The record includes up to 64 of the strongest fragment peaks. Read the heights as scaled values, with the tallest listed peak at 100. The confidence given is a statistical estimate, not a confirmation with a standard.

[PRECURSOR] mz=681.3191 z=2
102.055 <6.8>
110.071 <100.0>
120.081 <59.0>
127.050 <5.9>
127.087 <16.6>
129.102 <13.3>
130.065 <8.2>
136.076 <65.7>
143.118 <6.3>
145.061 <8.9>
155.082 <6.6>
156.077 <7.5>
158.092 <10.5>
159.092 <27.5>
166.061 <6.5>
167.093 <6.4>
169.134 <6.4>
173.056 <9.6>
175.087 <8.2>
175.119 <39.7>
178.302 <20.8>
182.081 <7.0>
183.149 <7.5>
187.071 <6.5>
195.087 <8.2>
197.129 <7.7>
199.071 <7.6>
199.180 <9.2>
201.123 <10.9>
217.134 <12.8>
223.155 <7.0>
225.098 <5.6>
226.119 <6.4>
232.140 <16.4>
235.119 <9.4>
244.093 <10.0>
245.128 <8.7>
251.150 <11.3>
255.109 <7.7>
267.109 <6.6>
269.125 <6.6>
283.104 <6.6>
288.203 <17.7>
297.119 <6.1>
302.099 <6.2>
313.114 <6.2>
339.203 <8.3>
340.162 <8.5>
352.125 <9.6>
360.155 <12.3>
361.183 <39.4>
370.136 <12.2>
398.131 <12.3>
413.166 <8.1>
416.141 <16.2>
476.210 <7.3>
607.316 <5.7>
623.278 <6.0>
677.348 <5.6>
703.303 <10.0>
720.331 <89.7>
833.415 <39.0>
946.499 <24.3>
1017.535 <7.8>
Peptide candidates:
* DGN[+0.9840]GAIIPFDEGR [98%]
Modifications: deamidation on N3 | Monoisotopic mass: 1360.6259 Da | Share of listed intensity explained: 47% | Backbone bonds with an ion: 10 of 12 | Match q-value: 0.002
Peaks accounted for: {"102.055": "imm E", "120.081": "imm F", "145.061": "a2", "158.092": "y1-NH3", "173.056": "b2", "175.119": "y1", "187.071": "internal EG", "217.134": "internal PF-CO", "232.140": "y2", "244.093": "internal N[+0.9840]GA", "245.128": "internal PF", "302.099": "internal DEG", "360.155": "internal PFD", "361.183": "y3", "398.131": "b5-H2O", "416.141": "b5", "476.210": "y4", "623.278": "y5", "703.303": "y6-NH3", "720.331": "y6", "833.415": "y7", "946.499": "y8", "1017.535": "y9"}

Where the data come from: Species: Scylla paramamosain. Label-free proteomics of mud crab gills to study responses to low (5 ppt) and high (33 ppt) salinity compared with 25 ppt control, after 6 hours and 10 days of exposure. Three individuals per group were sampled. Protease used: trypsin. The instrument in this experiment was Orbitrap Fusion Lumos; ions were fragmented by HCD.